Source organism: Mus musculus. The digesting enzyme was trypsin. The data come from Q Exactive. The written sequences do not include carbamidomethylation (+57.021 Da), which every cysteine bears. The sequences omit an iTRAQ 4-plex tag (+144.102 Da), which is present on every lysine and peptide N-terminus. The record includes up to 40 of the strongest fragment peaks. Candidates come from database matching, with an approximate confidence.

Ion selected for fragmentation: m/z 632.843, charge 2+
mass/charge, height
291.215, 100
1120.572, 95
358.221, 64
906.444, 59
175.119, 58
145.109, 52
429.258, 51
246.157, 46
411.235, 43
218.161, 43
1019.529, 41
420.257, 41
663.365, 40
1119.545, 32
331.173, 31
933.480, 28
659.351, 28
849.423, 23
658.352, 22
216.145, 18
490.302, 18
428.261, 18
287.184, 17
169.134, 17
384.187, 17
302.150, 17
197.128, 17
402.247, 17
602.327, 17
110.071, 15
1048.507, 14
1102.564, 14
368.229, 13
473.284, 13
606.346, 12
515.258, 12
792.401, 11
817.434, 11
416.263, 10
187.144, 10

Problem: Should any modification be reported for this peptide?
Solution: No reportable modification.

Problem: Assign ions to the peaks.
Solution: 291.215 is y(1)+ +K; 420.257 is y(2)+ +E; 663.365 is y(4)+ +GW; 792.401 is y(5)+ +E; 849.423 is y(6)+ +G; 906.444 is y(7)+ +G; 1019.529 is y(8)+ +L; 246.157 is b(1)+ +T; 416.263 is b(3)+ +LG; 473.284 is b(4)+ +G; 602.327 is b(5)+ +E; 659.351 is b(6)+ +G; 402.247 is y(2)-H2O+; 218.161 is a(1)+; 145.109 is tag ion

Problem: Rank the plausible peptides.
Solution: TLGGEGWEK [99%]